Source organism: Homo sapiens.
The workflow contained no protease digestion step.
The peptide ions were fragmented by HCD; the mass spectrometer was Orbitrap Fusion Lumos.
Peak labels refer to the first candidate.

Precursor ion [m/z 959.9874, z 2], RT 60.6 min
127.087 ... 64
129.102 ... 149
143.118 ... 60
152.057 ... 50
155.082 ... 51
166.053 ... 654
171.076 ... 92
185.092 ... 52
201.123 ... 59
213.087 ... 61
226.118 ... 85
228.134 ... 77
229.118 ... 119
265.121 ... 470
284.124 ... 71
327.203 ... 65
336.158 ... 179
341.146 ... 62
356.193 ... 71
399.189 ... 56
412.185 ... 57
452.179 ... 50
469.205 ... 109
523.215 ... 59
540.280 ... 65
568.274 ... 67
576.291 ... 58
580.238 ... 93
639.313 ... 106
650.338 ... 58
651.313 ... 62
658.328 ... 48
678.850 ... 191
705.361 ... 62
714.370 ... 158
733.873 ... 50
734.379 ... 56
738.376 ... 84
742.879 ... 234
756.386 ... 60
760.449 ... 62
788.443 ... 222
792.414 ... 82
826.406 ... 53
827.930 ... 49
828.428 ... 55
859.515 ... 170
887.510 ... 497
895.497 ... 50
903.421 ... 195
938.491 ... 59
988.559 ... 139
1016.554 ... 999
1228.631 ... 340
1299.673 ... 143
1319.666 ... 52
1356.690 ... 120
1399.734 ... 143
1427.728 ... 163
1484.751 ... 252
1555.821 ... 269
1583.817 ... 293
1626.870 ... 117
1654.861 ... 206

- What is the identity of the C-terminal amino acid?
  Methionine, written M.

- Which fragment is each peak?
  1016.554 is b9+, 166.053 is y1+, 887.510 is b8+, 265.121 is y2+, 1228.631 is b11+, 1583.817 is b16+, 1555.821 is a16+, 1484.751 is b15+, 742.879 is b15++, 788.443 is b7+, 1654.861 is b17+, 903.421 is y10+, 678.850 is b13++, 336.158 is y3+, 859.515 is a8+, 1427.728 is b14+, 714.370 is b14++, 1299.673 is b12+, 1399.734 is a14+, 988.559 is a9+, 1356.690 is b13+, 229.118 is VE internal, 1626.870 is a17+, 469.205 is PDAGAG internal, 792.414 is b16++, 228.134 is AGV internal, 284.124 is PDA internal, 327.203 is GVAV internal, 760.449 is a7+, 341.146 is PDAG internal, 705.361 is b14-H2O++, 213.087 is PD internal, 201.123 is y2-CH4SO+, 650.338 is b12++, 576.291 is b5+, 412.185 is PDAGA internal, 734.379 is b15-H2O++ iso1, 828.428 is b17++ iso1, 185.092 is PD-CO internal, 733.873 is b15-H2O++, 827.930 is b17++, 658.328 is b6-NH3+

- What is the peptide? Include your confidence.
  FGSQRVLVEPDAGAGVAVM(+15.99)
P(correct): 99%

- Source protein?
  Enoyl-CoA delta isomerase 1, mitochondrial (ECI1, P42126), residues 42 to 60.

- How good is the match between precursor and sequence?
  m/z (calc) = 959.9882; error = -0.8 ppm.

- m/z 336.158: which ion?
  The annotation at m/z 336.158 is y3+, which stands for the last 3 residues (AVM), charge 1+.